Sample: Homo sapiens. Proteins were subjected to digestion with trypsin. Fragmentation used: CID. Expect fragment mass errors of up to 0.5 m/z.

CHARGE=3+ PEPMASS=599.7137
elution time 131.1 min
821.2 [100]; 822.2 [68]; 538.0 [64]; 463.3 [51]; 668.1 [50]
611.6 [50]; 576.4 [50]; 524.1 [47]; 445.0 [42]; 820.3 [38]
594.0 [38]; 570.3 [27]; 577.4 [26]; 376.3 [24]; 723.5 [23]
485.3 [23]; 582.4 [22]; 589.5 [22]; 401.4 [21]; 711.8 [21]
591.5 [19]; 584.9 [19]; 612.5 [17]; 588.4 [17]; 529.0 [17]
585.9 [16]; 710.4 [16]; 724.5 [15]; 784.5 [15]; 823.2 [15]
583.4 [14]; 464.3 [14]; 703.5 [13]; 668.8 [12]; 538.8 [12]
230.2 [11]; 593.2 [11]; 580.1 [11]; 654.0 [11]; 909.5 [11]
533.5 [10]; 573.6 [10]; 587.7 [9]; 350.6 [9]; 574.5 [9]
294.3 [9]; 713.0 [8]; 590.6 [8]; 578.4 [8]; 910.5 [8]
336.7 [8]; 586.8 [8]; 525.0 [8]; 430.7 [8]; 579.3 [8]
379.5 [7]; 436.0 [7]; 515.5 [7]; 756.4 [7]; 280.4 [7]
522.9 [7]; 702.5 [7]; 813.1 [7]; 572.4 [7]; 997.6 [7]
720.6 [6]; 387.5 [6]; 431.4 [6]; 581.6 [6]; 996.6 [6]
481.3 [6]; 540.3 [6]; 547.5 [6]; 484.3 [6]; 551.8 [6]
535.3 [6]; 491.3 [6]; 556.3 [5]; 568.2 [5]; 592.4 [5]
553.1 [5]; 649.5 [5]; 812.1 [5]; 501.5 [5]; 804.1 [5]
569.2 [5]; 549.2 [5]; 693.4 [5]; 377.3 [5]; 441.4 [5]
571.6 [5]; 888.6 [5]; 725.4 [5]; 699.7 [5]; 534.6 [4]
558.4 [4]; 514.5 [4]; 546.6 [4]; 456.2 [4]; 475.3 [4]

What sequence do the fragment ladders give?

The precursor's neutral mass is 1796.119 Da, given m/z 599.7137 and charge 3+.

y series (read from the C-terminus; start 19.018, water plus a proton):
y1 376.3: +357.3 = K(+229.16)
y2 463.3: +87.0 = S
y3 576.4: +113.1 = L/I
y4 723.5: +147.1 = F
y5 909.5: +186.0 = W
y6 996.6: +87.1 = S
Step from the final y ion to the whole peptide (MH+): 800.5 = an open gap

Putting the steps together: [800.5 Da]SWFLSK[TMT6plex]. This is not a full sequence. L is written for L/I.

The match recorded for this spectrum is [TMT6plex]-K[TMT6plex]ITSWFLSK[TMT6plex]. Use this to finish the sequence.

- [TMT6plex]-K[TMT6plex]IT: calculated 800.553, observed 800.5
Peptide mass: 1796.117 Da (calculated).

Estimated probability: 99%
Interpreted peaks: 538.0 -> b5++, 463.3 -> y2+, 668.1 -> b7++, 611.6 -> b6++, 576.4 -> y3+, 445.0 -> b4++, 594.0 -> prec-H2O+++, 376.3 -> y1+, 723.5 -> y4+, 401.4 -> b3++, 711.8 -> b8++, 529.0 -> b5-H2O++, 784.5 -> b3-NH3+, 464.3 -> y2+ 13C, 909.5 -> y5+, 294.3 -> b1++, 910.5 -> y5+ 13C, 996.6 -> y6+, 377.3 -> y1+ 13C, 888.6 -> b4+, 558.4 -> y3-H2O+